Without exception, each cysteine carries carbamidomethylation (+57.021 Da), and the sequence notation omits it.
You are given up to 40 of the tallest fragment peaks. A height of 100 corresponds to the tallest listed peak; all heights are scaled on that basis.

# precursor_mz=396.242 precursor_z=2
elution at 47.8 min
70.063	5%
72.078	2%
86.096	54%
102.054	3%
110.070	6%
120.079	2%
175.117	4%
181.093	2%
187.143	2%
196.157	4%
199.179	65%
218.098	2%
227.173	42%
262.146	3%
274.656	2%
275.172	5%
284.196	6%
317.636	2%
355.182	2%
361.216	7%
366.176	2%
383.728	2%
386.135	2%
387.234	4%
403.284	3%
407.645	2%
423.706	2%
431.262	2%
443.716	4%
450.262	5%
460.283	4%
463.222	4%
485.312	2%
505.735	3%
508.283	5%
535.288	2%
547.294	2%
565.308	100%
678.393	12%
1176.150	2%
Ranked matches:
#1 LLGFVSR - 99%
Bonds covered: 6 of 6 | Source protein: Inosine-5'-monophosphate dehydrogenase (L484_019247, W9RD41)
Assignments: [(175.117, "y1"), (262.146, "y2"), (361.216, "y3"), (508.283, "y4"), (565.308, "y5"), (678.393, "y6"), (227.173, "b2"), (284.196, "b3"), (431.262, "b4"), (547.294, "y5-18"), (199.179, "a2"), (387.234, "precursor-18^2+"), (86.096, "immonium L/I"), (120.079, "immonium F")]

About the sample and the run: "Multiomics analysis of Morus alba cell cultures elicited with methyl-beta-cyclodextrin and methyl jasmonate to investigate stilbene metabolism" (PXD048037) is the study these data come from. The analysed material came from Morus alba. Sample details: material: suspension culture cells; extract: total protein, phenol extraction, tryptic digest. Protein cleavage by trypsin. The measurements used 6550 iFunnel Q-TOF LC/MS as the mass spectrometer and CID for fragmentation.